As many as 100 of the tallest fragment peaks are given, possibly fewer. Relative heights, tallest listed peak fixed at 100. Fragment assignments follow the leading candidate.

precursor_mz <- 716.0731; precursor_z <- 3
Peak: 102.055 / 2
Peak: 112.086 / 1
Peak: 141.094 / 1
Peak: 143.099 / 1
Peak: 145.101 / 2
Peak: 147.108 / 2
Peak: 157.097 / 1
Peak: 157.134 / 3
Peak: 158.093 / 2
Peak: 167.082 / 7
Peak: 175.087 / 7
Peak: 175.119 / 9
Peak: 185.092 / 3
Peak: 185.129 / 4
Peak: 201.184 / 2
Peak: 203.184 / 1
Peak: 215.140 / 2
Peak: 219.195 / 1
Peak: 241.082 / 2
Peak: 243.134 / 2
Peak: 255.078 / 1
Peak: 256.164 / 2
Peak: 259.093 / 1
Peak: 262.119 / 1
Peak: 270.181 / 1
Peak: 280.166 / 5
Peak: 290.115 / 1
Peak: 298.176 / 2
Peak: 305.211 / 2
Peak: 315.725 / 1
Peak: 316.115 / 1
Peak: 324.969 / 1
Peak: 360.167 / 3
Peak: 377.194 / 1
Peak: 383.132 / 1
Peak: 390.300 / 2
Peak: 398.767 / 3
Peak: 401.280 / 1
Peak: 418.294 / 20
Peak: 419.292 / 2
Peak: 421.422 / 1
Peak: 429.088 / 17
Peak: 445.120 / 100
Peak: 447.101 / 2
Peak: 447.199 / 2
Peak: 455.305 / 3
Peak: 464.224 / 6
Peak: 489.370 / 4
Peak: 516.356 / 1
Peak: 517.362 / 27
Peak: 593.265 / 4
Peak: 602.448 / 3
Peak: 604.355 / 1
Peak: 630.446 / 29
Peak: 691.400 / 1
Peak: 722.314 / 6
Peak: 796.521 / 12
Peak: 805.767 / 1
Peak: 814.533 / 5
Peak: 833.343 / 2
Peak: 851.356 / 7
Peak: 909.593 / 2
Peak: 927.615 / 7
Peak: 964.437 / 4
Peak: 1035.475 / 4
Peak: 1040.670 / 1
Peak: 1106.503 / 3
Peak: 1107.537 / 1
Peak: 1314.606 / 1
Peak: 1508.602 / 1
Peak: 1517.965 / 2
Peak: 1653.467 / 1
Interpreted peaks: 630.446 b3+, 517.362 b2+, 418.294 b1+, 796.521 b5-H2O+, 175.119 y1+, 927.615 b6+, 167.082 PS-H2O internal, 851.356 y6+, 464.224 y3+, 722.314 y5+, 814.533 b5+, 280.166 LPS-H2O internal, 1035.475 y8+, 964.437 y7+, 185.129 LA internal, 489.370 a2+, 593.265 y4+, 1106.503 y9+, 360.167 y2-NH3+, 157.134 LA-CO internal, 185.092 PS internal, 602.448 a3+, 390.300 a1+, 243.134 LE internal, 241.082 EE-H2O internal, 215.140 LE-CO internal, 419.292 b1+ M+1, 298.176 LPS internal, 833.343 y6-H2O+, 158.093 y1-NH3+, 909.593 b6-H2O+, 256.164 LAA internal, 305.211 intact tag, 102.055 imm. E, 447.199 y3-NH3+, 157.097 PS-CO internal, 259.093 EE internal, 262.119 SW(ox)-CO internal, 377.194 y2+, 290.115 SW(ox) internal, 112.086 imm. R-NH3
Top candidate: (itraq8)-LVLPSLLAALEEESW(ox)R
ID confidence: 90%
Molecular formula: C91[13C]7H160N23[15N]O29
Calculated mass: 2145.1988 Da
Explained intensity: 56%
Observed mass: 2145.197 Da
Order not fixed by the main ion series: P4-S5

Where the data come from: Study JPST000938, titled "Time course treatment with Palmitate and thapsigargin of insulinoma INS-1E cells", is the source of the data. Source organism: Rattus rattus. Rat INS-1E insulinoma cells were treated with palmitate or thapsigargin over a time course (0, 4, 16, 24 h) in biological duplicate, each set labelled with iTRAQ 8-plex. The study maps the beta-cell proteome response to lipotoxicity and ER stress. Sample conditions: material: INS-1E insulinoma cells; strain: INS-1E. Digestion enzyme: trypsin. Precursors were fragmented using HCD; instrument: LTQ Orbitrap Velos.